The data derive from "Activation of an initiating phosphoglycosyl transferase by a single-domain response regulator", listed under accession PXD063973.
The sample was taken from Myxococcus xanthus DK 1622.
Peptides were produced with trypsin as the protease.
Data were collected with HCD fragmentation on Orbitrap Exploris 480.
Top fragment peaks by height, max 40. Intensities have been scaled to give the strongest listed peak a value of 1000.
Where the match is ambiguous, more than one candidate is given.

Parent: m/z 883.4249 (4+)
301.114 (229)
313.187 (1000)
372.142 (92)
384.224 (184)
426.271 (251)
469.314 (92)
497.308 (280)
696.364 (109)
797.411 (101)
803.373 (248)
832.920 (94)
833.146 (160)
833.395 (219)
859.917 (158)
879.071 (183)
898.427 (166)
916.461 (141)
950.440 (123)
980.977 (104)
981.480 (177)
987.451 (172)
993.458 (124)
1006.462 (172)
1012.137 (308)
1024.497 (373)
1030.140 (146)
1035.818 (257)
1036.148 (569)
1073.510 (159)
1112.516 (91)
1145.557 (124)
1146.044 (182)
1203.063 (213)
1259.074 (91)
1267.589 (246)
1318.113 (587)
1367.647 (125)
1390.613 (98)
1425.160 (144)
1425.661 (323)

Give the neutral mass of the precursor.
The expression (m/z − 1.00728) × 4 evaluates to 3529.670 Da.

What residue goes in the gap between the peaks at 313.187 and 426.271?
Gap: 113.084 | Match: leucine or isoleucine (L/I) | Residue mass: 113.084

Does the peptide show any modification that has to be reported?
No, nothing to report.

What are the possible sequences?
LAQLAGQDVTEDNQSELLSKYDVDSDETYRK (99%)

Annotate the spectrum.
301.114 = GQD internal, 313.187 = b3, 384.224 = AQLA internal, 426.271 = b4, 469.314 = a5, 497.308 = b5, 696.364 = y5, 797.411 = b8, 803.373 = y13^2+, 859.917 = y14^2+, 879.071 = y22^3+, 898.427 = y7, 916.461 = y15^2+, 950.440 = y24^3+, 980.977 = y16^2+, 981.480 = y16^2+ isotope, 1012.137 = y26^3+, 1024.497 = y17^2+, 1035.818 = y27^3+, 1036.148 = y27^3+ isotope, 1073.510 = y28^3+, 1112.516 = y9, 1145.557 = y19^2+, 1203.063 = y20^2+, 1259.074 = y21-17^2+, 1267.589 = y21^2+, 1318.113 = y22^2+, 1367.647 = y23^2+, 1390.613 = y11, 1425.160 = y24^2+, 1425.661 = y24^2+ isotope

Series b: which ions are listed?
b3, b4, b5 and b8.